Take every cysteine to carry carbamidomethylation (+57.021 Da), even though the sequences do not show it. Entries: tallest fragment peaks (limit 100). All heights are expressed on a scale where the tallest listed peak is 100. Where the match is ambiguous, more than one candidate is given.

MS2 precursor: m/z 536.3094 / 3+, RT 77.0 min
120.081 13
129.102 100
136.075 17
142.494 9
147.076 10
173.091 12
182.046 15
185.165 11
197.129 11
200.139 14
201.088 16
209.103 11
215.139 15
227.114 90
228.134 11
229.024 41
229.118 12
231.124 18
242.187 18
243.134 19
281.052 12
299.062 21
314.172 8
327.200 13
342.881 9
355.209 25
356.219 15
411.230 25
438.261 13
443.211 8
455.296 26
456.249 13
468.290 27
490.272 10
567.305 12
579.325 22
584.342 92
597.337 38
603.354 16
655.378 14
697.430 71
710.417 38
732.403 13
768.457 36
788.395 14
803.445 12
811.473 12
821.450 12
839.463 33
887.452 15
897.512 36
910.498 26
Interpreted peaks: 227.114 y2, 355.209 y3, 468.290 y4, 597.337 y5, 710.417 y6, 839.463 y7, 910.498 y8, 455.296 b4, 584.342 b5, 697.430 b6, 768.457 b7, 897.512 b8, 209.103 y2-H2O, 579.325 y5-H2O, 821.450 y7-H2O, 411.230 y7-H2O^2, 567.305 b5-NH3, 173.091 internal AE-CO, 200.139 internal NL-CO, 201.088 internal AE, 215.139 internal EL-CO, 228.134 internal NL, 229.118 internal VE, 242.187 internal LK, 243.134 internal EL, 314.172 internal ELA, 327.200 internal NLV, 356.219 internal LEL, 443.211 internal ELAE
Match: KNLVELAELELKHA
Assignment confidence: confident
Alternatives: none found
Elemental formula: C72H123N19O22 | Precursor error: -1.6 ppm | Intensity explained: 65% | Measured neutral mass: 1605.906 Da | Order not fixed by the main ion series: K1-V4, H13-A14

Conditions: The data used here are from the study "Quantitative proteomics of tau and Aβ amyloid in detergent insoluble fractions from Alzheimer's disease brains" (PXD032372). The sample is from Homo sapiens. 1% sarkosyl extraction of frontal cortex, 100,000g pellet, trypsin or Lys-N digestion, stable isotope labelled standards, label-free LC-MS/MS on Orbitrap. The proteins were cleaved with Lys-N. Recorded with HCD fragmentation (instrument: Orbitrap Eclipse).